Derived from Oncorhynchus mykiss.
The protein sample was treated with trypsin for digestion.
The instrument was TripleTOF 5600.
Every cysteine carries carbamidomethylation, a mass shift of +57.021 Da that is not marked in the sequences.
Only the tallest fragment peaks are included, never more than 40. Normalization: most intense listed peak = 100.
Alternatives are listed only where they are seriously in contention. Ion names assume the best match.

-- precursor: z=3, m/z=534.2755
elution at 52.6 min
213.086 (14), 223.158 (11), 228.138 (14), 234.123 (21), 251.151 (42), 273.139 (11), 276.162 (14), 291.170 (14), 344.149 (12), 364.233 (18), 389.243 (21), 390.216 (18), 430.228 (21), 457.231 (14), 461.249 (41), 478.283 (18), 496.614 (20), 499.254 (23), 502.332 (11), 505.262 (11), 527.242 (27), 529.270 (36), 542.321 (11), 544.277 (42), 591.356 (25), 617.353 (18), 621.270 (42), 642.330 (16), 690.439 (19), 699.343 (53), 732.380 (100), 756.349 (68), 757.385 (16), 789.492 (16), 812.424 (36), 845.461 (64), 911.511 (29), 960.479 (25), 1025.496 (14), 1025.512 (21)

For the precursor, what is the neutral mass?
By the relation M = (m/z − 1.00728) × 3, M is 1599.805 Da.

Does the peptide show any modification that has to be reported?
No, none.

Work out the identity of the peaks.
213.086 int. PD, 389.243 y3, 430.228 b4, 457.231 int. IDDL, 502.332 y4, 505.262 y13+++, 527.242 b5-NH3, 529.270 y9++, 544.277 b5, 617.353 y5, 732.380 y6, 756.349 b7, 757.385 y13++, 845.461 y7, 960.479 y8

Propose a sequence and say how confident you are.
#1 SKDVNPDIDDLLEK (confidence 0.98)